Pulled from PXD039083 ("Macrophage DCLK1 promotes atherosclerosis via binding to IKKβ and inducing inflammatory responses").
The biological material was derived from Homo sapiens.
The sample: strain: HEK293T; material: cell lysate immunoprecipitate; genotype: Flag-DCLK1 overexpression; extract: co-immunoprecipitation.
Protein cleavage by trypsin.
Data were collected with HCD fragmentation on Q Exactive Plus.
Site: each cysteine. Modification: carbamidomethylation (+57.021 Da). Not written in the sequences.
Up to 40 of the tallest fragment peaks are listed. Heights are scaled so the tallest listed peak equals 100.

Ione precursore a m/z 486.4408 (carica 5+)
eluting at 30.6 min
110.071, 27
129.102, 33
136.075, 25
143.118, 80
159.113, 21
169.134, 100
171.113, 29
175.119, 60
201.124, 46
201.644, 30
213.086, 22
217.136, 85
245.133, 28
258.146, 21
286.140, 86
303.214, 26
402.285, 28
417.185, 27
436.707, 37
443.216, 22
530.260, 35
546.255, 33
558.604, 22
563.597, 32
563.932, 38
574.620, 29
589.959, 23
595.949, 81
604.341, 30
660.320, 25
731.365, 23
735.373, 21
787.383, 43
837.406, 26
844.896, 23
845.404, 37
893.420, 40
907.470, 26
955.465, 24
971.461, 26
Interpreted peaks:
| m/z | ion |
|---|---|
| 175.119 | y1 |
| 303.214 | y2 |
| 402.285 | y3 |
| 201.644 | y3^2 |
| 604.341 | y5 |
| 971.461 | y8 |
| 787.383 | y14^2 |
| 844.896 | y15^2 |
| 563.597 | y15^3 |
| 893.420 | y16^2 |
| 595.949 | y16^3 |
| 245.133 | b2 |
| 530.260 | b5 |
| 546.255 | y9-17^2 |
| 837.406 | b8-18 |
| 217.136 | a2 |
| 143.118 | int(GL-28) |
| 171.113 | int(GL) |
| 213.086 | int(PD) |
| 286.140 | int(GLD) |
| 110.071 | immonium H |
| 136.075 | immonium Y |
| 563.932 | y15^3 13C |
| 845.404 | y15^2 13C |
Suggested sequence: IMGLDLPDGGHLTHGYM[Oxidation]SDVKR
Probability correct: 90%
Modified residues: oxidation on M17
Molecular formula: C104H166N30O33S2
Calculated monoisotopic mass: 2427.1675 Da
Precursor mass error: +0.0 ppm
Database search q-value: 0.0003
Measured neutral mass: 2427.168 Da
Residues the ladder does not order: I1-M2, G3-D5, G9-H14, G15-M17, S18-D19